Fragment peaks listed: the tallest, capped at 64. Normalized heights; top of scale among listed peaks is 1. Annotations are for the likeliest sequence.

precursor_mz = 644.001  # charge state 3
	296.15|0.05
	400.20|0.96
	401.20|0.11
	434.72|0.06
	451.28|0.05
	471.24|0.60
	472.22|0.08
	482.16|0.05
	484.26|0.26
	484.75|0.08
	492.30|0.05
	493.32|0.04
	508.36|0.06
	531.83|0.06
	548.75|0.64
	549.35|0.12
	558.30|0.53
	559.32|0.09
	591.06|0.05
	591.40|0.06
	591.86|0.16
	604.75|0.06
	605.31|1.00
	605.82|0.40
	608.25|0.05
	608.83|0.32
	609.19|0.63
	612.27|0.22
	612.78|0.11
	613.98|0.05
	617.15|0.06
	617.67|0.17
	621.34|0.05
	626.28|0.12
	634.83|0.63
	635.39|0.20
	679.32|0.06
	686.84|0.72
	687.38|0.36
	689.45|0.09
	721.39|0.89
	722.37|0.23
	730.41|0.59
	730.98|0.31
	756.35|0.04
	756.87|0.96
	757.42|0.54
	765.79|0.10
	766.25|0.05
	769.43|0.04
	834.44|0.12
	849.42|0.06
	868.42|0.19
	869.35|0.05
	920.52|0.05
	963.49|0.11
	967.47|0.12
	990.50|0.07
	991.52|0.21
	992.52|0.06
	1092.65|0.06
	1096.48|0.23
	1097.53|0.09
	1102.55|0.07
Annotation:
ion	m/z
y4	400.20
y5 +A	471.24
y6 +S	558.30
y7 +Y	721.39
y8 +I	834.44
y9 +E	963.49
y9^2	482.16
y10^2 +V	531.83
b4	769.43
b5 +V	868.42
b6 +V	967.47
b6^2	484.26
b7 +E	1096.48
b7^2	548.75
b8^2 +I	605.31
b9^2 +Y	686.84
b10^2 +S	730.41
b11^2 +A	765.79
b11-H2O^2	756.87
a3	626.28
y4+i	401.20
y5+i	472.22
y6+i	559.32
y7+i	722.37
b5+i	869.35
b7+i	1097.53
Candidate sequences:
1. [+304.2071]-AYDDVVEIYSAPGAR | almost certain, 99%
Molecular formula: C80[13C]7H133N19[15N]2O28
Theoretical neutral mass: 1928.9804 Da
Explained intensity: 61%
Cleavages seen: 8 of 14
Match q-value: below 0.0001
Observed mass: 1928.981 Da
Residues whose order the peaks leave open: A1-D4, P12-R15

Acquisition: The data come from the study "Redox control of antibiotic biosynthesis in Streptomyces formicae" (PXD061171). Sample from Streptomyces formicae. Sample conditions: material: whole-cell biomass; medium: SFM agar; time: 5 days growth. Digestion: trypsin. Mass spectrometer Orbitrap Eclipse, fragmentation CID. Fragment tolerance: 0.5 m/z.